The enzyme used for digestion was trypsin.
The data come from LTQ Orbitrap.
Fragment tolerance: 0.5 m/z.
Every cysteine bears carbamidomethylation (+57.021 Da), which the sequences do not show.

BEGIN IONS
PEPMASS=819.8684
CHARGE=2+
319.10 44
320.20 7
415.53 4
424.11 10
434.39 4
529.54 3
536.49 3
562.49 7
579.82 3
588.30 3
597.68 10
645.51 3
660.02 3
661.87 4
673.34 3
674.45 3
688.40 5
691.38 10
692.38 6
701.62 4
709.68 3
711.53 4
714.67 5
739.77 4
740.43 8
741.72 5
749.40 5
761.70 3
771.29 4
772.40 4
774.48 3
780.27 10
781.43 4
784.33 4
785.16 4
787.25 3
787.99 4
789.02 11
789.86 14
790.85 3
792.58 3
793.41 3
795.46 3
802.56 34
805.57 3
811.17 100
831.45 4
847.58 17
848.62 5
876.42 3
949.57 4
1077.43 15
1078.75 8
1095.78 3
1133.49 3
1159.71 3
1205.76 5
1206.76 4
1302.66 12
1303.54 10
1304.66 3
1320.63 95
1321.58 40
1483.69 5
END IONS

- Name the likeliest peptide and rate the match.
  AASSESSGDREKDSGR (99%)

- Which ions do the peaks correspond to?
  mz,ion
319.10,y3
434.39,y4
562.49,y5
597.68,y11++
661.87,y12++
673.34,y6-H2O
674.45,y6-NH3
691.38,y6
774.48,b9-H2O
811.17,parent-H2O++
847.58,y7
848.62,y7 M+1
1077.43,b11
1205.76,b12
1206.76,b12 M+1
1302.66,b13-H2O
1303.54,b13-H2O M+1
1320.63,b13
1321.58,b13 M+1

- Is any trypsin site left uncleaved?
  The count is 2, after R10 and K12.